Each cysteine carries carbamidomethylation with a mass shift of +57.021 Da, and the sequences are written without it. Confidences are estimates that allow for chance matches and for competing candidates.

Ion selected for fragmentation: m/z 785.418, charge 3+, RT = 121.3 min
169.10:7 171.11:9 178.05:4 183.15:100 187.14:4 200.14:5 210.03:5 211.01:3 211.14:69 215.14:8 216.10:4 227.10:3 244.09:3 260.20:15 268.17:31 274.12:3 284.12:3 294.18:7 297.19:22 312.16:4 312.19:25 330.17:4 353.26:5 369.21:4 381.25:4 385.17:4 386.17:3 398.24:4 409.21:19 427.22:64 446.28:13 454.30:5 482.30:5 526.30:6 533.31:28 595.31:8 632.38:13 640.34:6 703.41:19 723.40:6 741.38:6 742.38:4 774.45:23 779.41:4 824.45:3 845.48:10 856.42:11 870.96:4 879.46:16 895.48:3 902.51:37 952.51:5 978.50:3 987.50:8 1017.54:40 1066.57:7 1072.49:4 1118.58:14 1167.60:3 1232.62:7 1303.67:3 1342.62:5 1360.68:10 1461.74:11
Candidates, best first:
1. GLPLTDPAKTGANTN[Deamidated]GAAAVSWLK	0.99
Chemical formula: C104H168N28O34
Calculated monoisotopic mass: 2353.2278 Da
Matched intensity: 87%
Bond coverage: 19 of 23
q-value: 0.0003
Organism: Leishmania tarentolae
Precursor neutral mass: 2353.232 Da
Stretches of unproven order: G1-L2, P7-K9, L23-K24
Marked peaks: {"169.10": "internal PA", "171.11": "b(2)", "183.15": "internal LP-CO", "187.14": "internal LT-CO", "200.14": "internal AK", "211.14": "internal LP", "215.14": "internal LT", "216.10": "internal NT", "244.09": "internal N[Deamidated]GA", "260.20": "y(2)", "268.17": "b(3)", "274.12": "internal SW", "284.12": "internal DPA", "294.18": "internal PLT-H2O", "297.19": "internal PAK", "312.16": "internal LTD-H2O", "312.19": "internal PLT", "330.17": "internal LTD", "353.26": "a(4)", "381.25": "b(4)", "385.17": "internal TDPA", "398.24": "internal PAKT", "427.22": "internal PLTD", "446.28": "y(3)", "454.30": "a(5)", "482.30": "b(5)", "526.30": "b(11)++", "533.31": "y(4)", "595.31": "internal PLTDPA", "632.38": "y(5)", "703.41": "y(6)", "774.45": "y(7)", "779.41": "p-H2O+++", "845.48": "y(8)", "870.96": "y(18)-NH3++", "879.46": "y(18)++", "902.51": "y(9)", "978.50": "y(20)-H2O++", "987.50": "y(20)++", "1017.54": "y(10)", "1118.58": "y(11)", "1232.62": "y(12)", "1303.67": "y(13)", "1360.68": "y(14)", "1461.74": "y(15)"}

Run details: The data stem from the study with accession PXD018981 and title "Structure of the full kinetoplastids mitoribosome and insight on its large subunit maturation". Species in the dataset: Leishmania tarentolae and Trypanosoma cruzi cruzi. Peptides were generated by digestion with trypsin. Spectra were recorded on Q Exactive using HCD fragmentation.